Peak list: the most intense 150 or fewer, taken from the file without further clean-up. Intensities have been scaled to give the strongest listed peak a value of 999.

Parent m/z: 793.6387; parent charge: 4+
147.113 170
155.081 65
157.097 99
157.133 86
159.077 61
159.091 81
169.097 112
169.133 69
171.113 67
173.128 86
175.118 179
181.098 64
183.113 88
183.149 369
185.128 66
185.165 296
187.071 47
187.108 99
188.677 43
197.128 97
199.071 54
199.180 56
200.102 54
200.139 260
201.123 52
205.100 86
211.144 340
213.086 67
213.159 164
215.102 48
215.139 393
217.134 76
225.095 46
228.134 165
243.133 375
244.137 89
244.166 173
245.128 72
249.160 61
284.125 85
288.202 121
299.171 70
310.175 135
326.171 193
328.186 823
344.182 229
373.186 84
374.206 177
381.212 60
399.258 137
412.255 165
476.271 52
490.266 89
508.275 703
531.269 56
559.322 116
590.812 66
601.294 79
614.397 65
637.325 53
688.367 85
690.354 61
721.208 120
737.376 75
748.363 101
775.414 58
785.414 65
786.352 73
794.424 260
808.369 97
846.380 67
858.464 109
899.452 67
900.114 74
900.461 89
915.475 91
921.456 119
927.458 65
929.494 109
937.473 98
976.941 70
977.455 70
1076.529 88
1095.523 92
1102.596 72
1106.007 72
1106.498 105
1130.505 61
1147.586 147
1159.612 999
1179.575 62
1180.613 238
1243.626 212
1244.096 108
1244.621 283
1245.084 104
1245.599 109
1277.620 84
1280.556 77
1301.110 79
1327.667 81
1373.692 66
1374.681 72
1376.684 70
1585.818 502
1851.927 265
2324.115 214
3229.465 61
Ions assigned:
y1+ +K	147.113
y2+ +Y	310.175
y4+ +PT	508.275
y6+ +YD	786.352
y7+ +I	899.452
y15+	1851.927
y18++ +EDD	1106.007
y19+ +L	2324.115
y20++ +Y	1244.096
b2+ +LE	243.133
b3+ +T	344.182
y4-H2O+	490.266
b3-H2O+	326.171
a2+	215.139
PLY internal	374.206
b2+ 13C	244.137
Candidates, best first:
1. LETMPLYLEDDIRPDIKDDIYDPTYK	0.90
Modifications: none; Mass error: -3.5 ppm; Bond coverage: 11 of 25; Protein match: Stearoyl-CoA desaturase (SCD, O00767); Protein positions: 35-60; Observed mass: 3170.526 Da; Residues the ladder does not order: L1-E2, M4-L6, E9-D11, I12-D19, Y21-D22, P23-T24

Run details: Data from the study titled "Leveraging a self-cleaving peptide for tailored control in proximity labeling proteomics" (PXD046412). Species of origin: Homo sapiens. Conditions of this sample: material: cells; extract: streptavidin pull-down of biotinylated proteins. The digest was prepared with trypsin. Acquisition instrument: Q Exactive HF. Processing: isotope clusters collapsed and converted to charge 1; other peaks left as measured.